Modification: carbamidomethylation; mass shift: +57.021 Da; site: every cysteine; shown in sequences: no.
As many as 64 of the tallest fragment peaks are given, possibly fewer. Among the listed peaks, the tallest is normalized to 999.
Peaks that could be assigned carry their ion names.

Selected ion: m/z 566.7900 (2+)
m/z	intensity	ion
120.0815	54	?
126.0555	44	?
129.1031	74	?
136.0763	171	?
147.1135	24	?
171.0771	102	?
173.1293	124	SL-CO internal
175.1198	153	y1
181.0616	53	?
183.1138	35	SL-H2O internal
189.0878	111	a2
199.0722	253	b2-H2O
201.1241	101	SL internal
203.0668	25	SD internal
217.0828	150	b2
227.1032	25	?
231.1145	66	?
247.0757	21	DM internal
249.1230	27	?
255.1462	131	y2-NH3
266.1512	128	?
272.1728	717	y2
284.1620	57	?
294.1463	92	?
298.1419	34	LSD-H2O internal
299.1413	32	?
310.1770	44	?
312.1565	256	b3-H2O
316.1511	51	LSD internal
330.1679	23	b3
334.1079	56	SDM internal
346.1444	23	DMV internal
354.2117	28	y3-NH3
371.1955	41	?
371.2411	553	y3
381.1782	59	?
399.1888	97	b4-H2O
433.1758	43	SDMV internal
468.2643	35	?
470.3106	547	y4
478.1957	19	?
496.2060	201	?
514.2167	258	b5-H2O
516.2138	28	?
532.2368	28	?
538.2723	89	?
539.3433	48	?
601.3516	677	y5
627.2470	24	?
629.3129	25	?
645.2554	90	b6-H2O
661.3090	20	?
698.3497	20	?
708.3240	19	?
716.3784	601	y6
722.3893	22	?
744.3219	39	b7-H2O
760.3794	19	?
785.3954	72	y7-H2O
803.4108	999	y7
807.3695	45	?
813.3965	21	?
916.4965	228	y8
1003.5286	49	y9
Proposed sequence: ESLSDMVVPR
Confidence in the match: confident
Modifications: none
Molecular formula: C47H81N13O17S
Precursor error: +5.3 ppm
Explained intensity: 79%
Source protein: V-type proton ATPase subunit C 2 (ATP6V1C2, Q8NEY4)
Measured neutral mass: 1131.565 Da
Order not fixed by the main ion series: none

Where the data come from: This one is from Homo sapiens. Peptide fragmentation: HCD.